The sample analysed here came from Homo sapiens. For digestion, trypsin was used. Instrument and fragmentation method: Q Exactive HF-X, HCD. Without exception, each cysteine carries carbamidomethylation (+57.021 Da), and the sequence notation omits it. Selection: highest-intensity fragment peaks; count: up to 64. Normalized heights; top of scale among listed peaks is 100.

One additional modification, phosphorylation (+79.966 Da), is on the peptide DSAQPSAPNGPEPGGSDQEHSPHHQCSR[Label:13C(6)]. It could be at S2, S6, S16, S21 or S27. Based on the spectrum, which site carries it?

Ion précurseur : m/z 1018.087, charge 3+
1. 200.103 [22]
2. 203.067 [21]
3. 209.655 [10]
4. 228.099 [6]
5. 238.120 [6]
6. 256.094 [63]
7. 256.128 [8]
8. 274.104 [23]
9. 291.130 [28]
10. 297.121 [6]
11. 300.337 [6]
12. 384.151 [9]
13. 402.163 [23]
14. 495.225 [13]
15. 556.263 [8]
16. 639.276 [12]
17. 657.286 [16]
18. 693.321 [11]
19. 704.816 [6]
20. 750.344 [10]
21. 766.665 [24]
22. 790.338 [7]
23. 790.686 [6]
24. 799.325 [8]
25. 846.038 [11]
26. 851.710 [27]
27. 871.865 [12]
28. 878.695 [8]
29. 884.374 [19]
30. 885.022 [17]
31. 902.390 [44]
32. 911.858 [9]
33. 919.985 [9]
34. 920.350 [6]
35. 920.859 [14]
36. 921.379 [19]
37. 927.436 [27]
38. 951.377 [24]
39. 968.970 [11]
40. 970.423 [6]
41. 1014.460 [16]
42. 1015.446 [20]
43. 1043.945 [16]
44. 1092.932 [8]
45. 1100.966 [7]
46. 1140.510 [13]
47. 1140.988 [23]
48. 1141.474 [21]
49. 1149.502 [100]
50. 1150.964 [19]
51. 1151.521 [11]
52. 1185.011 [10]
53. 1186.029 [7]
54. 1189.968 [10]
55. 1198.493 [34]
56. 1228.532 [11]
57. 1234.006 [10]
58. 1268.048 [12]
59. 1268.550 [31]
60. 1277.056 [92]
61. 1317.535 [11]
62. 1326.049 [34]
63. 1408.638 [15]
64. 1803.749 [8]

The signal assigned to y8+ at 1014.460, y9+ at 1151.521 and y11+ at 1408.638 is compatible with S16 and not with S21. Ion evidence (b7+ at 657.286, y16++ at 951.377 and y21++ at 1198.493) fits S16, not S6. When tested against y7+ at 927.436, y8+ at 1014.460 and y11+ at 1408.638, the placement at S16 holds and the placement at S27 does not. S16 is the modified position, so the peptide reads DSAQPSAPNGPEPGGS[Phospho]DQEHSPHHQCSR[Label:13C(6)].

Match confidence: almost certain
Ion assignments: 556.263 is y4+, 693.321 is y5+ +H, 927.436 is y7+ +PH, 1014.460 is y8+ +S, 1151.521 is y9+ +H, 1408.638 is y11+ +QE, 704.816 is y11++, 951.377 is y16++, 1092.932 is y19++ +GPE, 1198.493 is y21++ +PN, 1234.006 is y22++ +A, 1326.049 is y24++ +PS, 203.067 is b2+ +DS, 274.104 is b3+ +A, 402.163 is b4+ +Q, 657.286 is b7+ +PSA, 902.390 is y16-H3PO4++, 1015.446 is y18-H3PO4++, 1043.945 is y19-H3PO4++, 1100.966 is y20-H3PO4++, 1149.502 is y21-H3PO4++, 1189.968 is y21-NH3++, 1185.011 is y22-H3PO4++, 1228.532 is y23-H3PO4++, 1277.056 is y24-H3PO4++, 1317.535 is y24-NH3++, 256.094 is b3-H2O+, 384.151 is b4-H2O+, 639.276 is b7-H2O+, 1803.749 is b19-H3PO4+, 200.103 is int AQ, 238.120 is int PSA-H2O, 256.128 is int PSA, 495.225 is int PNGPE